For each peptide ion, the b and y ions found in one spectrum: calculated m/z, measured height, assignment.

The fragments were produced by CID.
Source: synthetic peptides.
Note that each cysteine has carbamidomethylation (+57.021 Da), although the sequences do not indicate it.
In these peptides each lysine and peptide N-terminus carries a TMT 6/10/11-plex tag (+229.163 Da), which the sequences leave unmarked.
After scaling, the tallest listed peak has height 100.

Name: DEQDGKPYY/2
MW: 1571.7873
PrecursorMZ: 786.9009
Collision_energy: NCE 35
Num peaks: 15
345.197 15 b1
442.197 4 y3
474.240 10 b2
566.306 51 b6^2
602.298 5 b3
614.806 5 y8^2
696.364 27 b8^2
717.325 100 b4
774.347 2 b5
799.455 2 y4
856.477 87 y5
971.504 6 y6
1099.562 6 y7
1131.605 12 b6
1228.605 10 y8

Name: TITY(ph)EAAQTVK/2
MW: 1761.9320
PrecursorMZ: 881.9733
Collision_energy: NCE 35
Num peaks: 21
331.218 31 b1
376.276 100 y1
444.302 41 b2
475.344 39 y2
545.350 21 b3
576.392 60 y3
660.326 1 y9^2
704.450 41 y4
775.488 53 y5
788.379 10 b4
846.525 55 y6
917.422 45 b5
975.567 26 y7
988.459 49 b6
1059.496 54 b7
1187.555 54 b8
1218.597 18 y8
1288.602 6 b9
1319.645 57 y9
1387.671 10 b10
1432.729 28 y10

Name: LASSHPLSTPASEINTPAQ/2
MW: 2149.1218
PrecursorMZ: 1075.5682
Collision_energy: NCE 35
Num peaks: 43
315.166 3 y3
343.254 3 b1
414.291 5 b2
416.214 35 y4
501.323 3 b3
530.257 2 y5
562.319 2 b9^2
588.355 5 b4
610.845 2 b10^2
643.341 2 y6
646.364 9 b11^2
689.880 2 b12^2
725.414 35 b5
754.401 26 b13^2
772.384 4 y7
810.943 28 b14^2
822.467 4 b6
825.410 6 y16^2
859.416 12 y8
867.965 62 b15^2
868.926 10 y17^2
904.445 19 y18^2
918.489 67 b16^2
930.453 5 y9
935.551 16 b7
967.015 14 b17^2
1002.534 100 b18^2
1022.583 17 b8
1027.505 42 y10
1123.631 20 b9
1128.553 5 y11
1215.585 5 y12
1220.684 3 b10
1291.721 7 b11
1328.669 2 y13
1378.753 4 b12
1425.722 18 y14
1507.795 15 b13
1620.879 18 b14
1734.922 37 b15
1736.845 4 y17
1807.882 2 y18
1835.970 13 b16

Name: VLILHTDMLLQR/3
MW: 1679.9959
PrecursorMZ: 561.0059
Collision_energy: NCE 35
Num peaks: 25
175.119 4 y1
303.178 4 y2
329.239 3 b1
330.697 1 y5^2
388.210 1 y6^2
403.279 78 b5^2
416.262 13 y3
438.734 2 y7^2
442.323 17 b2
453.802 33 b6^2
507.263 43 y8^2
511.316 59 b7^2
529.346 21 y4
576.836 22 b8^2
620.348 2 y10^2
633.378 27 b9^2
660.386 30 y5
668.491 100 b4
676.890 3 y11^2
689.920 16 b10^2
753.949 16 b11^2
775.413 39 y6
805.550 4 b5
876.461 71 y7
1013.520 6 y8

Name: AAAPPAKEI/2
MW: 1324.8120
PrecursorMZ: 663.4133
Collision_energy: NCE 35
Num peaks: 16
301.207 18 b1
345.223 1 y4^2
372.244 39 b2
393.750 2 y5^2
442.276 14 y6^2
443.282 64 b3
533.345 15 b7^2
540.334 2 b4
597.866 34 b8^2
618.402 4 y3
689.440 3 y4
708.424 2 b6
786.492 10 y5
883.545 100 y6
954.582 18 y7
1025.619 15 y8